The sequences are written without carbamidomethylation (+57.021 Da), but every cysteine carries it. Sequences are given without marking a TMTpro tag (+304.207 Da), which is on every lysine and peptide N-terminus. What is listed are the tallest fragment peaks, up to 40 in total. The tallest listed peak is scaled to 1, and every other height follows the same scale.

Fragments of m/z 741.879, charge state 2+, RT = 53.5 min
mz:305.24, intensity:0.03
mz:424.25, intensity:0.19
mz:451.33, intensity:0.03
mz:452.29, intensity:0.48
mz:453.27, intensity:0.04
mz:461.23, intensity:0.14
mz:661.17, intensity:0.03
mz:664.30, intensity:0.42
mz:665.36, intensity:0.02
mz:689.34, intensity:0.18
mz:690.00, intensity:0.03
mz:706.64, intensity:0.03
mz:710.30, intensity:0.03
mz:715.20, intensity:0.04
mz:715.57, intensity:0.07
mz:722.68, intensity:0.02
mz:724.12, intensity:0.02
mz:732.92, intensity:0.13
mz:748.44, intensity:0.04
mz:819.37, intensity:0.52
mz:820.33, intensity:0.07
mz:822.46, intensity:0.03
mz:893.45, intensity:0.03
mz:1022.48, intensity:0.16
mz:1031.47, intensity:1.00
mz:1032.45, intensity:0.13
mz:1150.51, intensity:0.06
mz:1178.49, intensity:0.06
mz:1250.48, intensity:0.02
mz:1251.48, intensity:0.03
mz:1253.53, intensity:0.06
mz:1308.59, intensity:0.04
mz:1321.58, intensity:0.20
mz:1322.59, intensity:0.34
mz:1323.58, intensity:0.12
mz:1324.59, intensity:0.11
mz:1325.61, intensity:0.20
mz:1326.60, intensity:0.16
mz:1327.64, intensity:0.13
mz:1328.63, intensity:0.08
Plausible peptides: {"FPDASAEGASAR": "99%"}
Mods: only the fixed ones
Molecular formula: C57[13C]7H100N16[15N]2O22
Intensity explained: 64%
Bonds covered: 8 of 11
Protein: Putative drug exporters of the RND superfamily (KY5_0283c, A0A291Q0P6)
Position in protein: 63-74
Species: Streptomyces formicae
Precursor neutral mass: 1481.743 Da
Order not fixed by the main ion series: P2-D3, G8-A9, S10-A11
Peaks accounted for:
| m/z | ion |
|---|---|
| 424.25 | a1 |
| 452.29 | b1 |
| 453.27 | b1 M+1 |
| 461.23 | y5 |
| 661.17 | y7 |
| 664.30 | b3 |
| 665.36 | b3 M+1 |
| 732.92 | p-H2O^2+ |
| 748.44 | y8 |
| 819.37 | y9 |
| 820.33 | y9 M+1 |
| 822.46 | b5 |
| 893.45 | b6 |
| 1022.48 | b7 |
| 1031.47 | y11 |
| 1032.45 | y11 M+1 |
| 1150.51 | b9 |
| 1308.59 | b11 |

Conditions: The sample was obtained from Streptomyces formicae. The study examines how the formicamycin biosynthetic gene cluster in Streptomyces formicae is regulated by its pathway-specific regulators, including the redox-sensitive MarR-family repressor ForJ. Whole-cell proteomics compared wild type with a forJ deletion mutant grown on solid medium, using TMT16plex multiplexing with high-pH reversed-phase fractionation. Sample details: material: whole-cell biomass; medium: SFM agar; time: 5 days growth. The digestion used trypsin. Measured on Orbitrap Eclipse (CID). MS2 resolution: low (0.5 m/z tolerance).